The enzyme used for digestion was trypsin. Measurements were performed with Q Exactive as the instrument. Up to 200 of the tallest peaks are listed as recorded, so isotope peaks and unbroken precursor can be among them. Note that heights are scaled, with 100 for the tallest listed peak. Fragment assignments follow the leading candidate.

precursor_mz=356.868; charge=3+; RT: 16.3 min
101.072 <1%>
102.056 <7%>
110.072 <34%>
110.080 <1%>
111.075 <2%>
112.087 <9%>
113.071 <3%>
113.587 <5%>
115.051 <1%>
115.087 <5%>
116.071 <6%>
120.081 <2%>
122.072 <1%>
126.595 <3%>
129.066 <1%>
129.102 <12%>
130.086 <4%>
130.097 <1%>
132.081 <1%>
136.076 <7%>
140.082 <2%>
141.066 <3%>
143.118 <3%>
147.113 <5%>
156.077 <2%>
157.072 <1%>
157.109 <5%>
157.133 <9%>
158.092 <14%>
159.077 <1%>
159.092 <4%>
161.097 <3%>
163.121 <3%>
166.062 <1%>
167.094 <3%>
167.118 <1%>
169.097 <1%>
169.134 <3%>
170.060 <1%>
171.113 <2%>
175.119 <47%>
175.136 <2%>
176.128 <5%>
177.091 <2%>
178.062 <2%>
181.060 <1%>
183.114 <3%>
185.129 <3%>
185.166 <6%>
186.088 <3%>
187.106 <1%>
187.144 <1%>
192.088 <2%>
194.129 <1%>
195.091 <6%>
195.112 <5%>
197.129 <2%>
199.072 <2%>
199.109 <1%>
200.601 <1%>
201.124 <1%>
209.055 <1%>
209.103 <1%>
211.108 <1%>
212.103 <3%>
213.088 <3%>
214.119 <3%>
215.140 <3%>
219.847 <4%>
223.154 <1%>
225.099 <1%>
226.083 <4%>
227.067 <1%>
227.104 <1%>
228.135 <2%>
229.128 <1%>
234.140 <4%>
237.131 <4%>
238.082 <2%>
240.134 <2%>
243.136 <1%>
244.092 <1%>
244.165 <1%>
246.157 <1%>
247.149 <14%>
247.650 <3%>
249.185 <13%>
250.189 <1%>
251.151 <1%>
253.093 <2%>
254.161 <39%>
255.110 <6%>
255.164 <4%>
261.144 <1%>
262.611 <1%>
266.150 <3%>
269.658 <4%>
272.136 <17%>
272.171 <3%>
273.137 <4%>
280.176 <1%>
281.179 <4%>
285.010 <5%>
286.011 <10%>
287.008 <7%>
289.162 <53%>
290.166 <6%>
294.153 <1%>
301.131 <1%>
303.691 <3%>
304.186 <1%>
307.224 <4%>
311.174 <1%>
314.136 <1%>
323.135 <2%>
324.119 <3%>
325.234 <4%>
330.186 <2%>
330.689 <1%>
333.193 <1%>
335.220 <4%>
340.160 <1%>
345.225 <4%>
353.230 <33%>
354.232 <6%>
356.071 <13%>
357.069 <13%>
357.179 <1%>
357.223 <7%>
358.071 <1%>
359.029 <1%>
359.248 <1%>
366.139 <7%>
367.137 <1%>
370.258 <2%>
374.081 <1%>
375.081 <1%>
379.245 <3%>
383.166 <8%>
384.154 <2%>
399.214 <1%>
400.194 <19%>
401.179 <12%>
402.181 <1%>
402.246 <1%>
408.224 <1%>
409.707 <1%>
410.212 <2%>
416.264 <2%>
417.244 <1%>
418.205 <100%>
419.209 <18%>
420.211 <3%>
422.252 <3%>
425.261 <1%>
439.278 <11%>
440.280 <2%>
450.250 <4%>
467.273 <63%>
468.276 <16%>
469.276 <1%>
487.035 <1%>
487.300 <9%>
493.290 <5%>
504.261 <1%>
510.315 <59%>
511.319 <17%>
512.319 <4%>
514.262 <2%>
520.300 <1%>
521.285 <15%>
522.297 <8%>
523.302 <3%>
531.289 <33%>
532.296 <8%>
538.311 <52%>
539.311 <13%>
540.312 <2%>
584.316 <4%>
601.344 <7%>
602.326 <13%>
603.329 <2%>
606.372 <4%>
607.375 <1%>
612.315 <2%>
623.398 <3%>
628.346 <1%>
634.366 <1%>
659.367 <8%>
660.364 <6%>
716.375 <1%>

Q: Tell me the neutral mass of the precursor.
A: The expression (m/z − 1.00728) × 3 evaluates to 1067.582 Da.

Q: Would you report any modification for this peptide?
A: None to report.

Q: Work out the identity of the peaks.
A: 175.119 -> y1, 289.162 -> y2, 418.205 -> y3, 531.289 -> y4, 266.150 -> y4++, 602.326 -> y5, 716.375 -> y6, 408.224 -> y7++, 254.161 -> b2, 353.230 -> b3, 467.273 -> b4, 234.140 -> b4++, 538.311 -> b5, 269.658 -> b5++, 157.109 -> y1-H2O, 158.092 -> y1-NH3, 272.136 -> y2-NH3, 400.194 -> y3-H2O, 401.179 -> y3-NH3, 200.601 -> y3-H2O++, 514.262 -> y4-NH3, 584.316 -> y5-H2O, 399.214 -> y7-H2O++, 335.220 -> b3-H2O, 450.250 -> b4-NH3, 520.300 -> b5-H2O, 521.285 -> b5-NH3, 261.144 -> b5-NH3++, 634.366 -> b6-NH3, 325.234 -> a3, 439.278 -> a4, 510.315 -> a5, 157.133 -> AL-CO internal, 169.134 -> PV-CO internal, 185.129 -> AL internal, 186.088 -> NA internal, 197.129 -> PV internal, 214.119 -> VN internal, 215.140 -> LE-CO internal, 226.083 -> EN-H2O internal, 243.136 -> LE internal, 244.092 -> EN internal, 311.174 -> PVN internal, 357.179 -> LEN internal, 102.056 -> imm(E), 112.087 -> imm(R-NH3), 255.164 -> b2 isotope, 273.137 -> y2-NH3 isotope, 290.166 -> y2 isotope, 354.232 -> b3 isotope, 402.181 -> y3-NH3 isotope, 419.209 -> y3 isotope, 420.211 -> y3 2nd isotope, 440.280 -> a4 isotope, 468.276 -> b4 isotope, 469.276 -> b4 2nd isotope, 511.319 -> a5 isotope, 512.319 -> a5 2nd isotope, 532.296 -> y4 isotope, 539.311 -> b5 isotope, 540.312 -> b5 2nd isotope, 603.329 -> y5 isotope

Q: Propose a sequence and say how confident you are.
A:
#1 RPVNALENR (prob. 0.99)